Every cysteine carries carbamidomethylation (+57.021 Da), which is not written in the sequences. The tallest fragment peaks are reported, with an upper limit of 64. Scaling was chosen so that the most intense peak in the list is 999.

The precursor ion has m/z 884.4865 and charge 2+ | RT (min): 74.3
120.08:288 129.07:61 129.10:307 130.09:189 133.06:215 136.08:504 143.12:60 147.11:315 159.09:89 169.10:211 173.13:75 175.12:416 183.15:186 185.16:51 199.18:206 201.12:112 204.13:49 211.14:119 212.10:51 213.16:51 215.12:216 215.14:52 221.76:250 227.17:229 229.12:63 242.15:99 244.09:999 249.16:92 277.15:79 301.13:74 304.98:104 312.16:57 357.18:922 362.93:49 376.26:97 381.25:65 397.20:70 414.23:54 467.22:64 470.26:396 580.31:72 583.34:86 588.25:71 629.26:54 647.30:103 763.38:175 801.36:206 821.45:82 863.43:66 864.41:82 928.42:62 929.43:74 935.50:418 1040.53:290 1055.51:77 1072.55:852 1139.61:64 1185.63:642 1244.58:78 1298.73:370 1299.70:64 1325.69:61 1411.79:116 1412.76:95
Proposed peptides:
* DQLLLLHNQLLYER (prob. 99%)
Mods: none
Chemical formula: C80H130N22O23
Mass error: -5.4 ppm
Cleavages seen: 10 of 13
Neutral mass: 1766.958 Da
Stretches of unproven order: D1-Q2, Q9-L10, Y12-E13
Ion assignments:
136.08 immonium Y
175.12 y1
199.18 int(LL-CO)
227.17 int(LL)
242.15 int(QL)
244.09 b2
249.16 int(LY-CO)
277.15 int(LY)
357.18 b3
467.22 y3
470.26 b4
580.31 y4
583.34 b5
821.45 y6
935.50 y7
1072.55 y8
1185.63 y9
1411.79 y11

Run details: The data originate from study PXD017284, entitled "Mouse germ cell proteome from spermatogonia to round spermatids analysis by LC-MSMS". Sample origin: Mus musculus. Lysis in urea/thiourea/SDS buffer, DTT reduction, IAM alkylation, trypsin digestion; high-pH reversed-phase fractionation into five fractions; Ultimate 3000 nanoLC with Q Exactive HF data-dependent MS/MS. Sample details: material: male germ cells; fraction: fraction 3. Cleavage enzyme: trypsin. Note that the data were acquired on Q Exactive HF with HCD fragmentation.